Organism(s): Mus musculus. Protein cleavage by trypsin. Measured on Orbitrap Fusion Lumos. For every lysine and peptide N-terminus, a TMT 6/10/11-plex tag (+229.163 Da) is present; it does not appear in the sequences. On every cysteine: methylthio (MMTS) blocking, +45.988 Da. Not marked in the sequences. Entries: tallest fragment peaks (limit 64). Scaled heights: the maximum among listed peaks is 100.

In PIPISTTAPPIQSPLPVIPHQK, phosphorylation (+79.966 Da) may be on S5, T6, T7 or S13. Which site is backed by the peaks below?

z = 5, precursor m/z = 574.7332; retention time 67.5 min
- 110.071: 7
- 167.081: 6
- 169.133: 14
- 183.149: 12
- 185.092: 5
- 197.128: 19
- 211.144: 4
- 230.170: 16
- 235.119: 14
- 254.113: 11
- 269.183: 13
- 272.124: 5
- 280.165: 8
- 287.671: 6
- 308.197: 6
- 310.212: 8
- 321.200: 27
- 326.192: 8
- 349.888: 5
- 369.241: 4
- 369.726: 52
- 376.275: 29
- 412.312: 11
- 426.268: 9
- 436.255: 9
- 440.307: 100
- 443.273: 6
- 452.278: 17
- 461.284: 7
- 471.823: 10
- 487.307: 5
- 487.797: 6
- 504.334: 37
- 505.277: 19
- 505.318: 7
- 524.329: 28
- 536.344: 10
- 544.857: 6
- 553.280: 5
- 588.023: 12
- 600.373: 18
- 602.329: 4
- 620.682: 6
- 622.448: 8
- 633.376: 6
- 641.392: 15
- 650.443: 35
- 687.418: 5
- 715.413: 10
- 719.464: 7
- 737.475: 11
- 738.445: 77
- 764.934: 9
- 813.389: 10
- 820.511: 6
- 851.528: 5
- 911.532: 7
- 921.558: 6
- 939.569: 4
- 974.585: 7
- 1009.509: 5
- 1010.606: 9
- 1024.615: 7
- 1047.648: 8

Ion(s) y14+++ at 620.682, b7 at 939.569 and b8 at 1010.606: match for S13, no match for T7. Ion(s) y14+++ at 620.682, b7 at 939.569 and b8 at 1010.606: match for S13, no match for T6. Judged by y14+++ at 620.682, b5 at 737.475 and b8 at 1010.606, the fit is to S13 and not to S5. Site assignment: S13 (PIPISTTAPPIQS[Phospho]PLPVIPHQK).

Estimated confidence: 95%
Assigned peaks: [(440.307, "b2"), (738.445, "y4"), (369.726, "y4++"), (504.334, "y2"), (650.443, "b4"), (376.275, "y1"), (524.329, "y7++"), (321.200, "y3++"), (197.128, "internal-PV"), (230.170, "tag ion"), (641.392, "y3"), (169.133, "internal-PV-CO"), (235.119, "internal-PH"), (183.149, "internal-IP-CO"), (737.475, "b5"), (412.312, "a2"), (1010.606, "b8"), (426.268, "y5++"), (436.255, "internal-PPIQ"), (622.448, "a4"), (310.212, "internal-LPV"), (1047.648, "y7"), (110.071, "H immonium"), (719.464, "b5-H2O"), (820.511, "b6-H2O"), (308.197, "internal-PPI"), (921.558, "b7-H2O"), (620.682, "y14+++"), (487.307, "y2-NH3"), (851.528, "y5"), (349.888, "y7+++"), (211.144, "internal-IP"), (939.569, "b7")]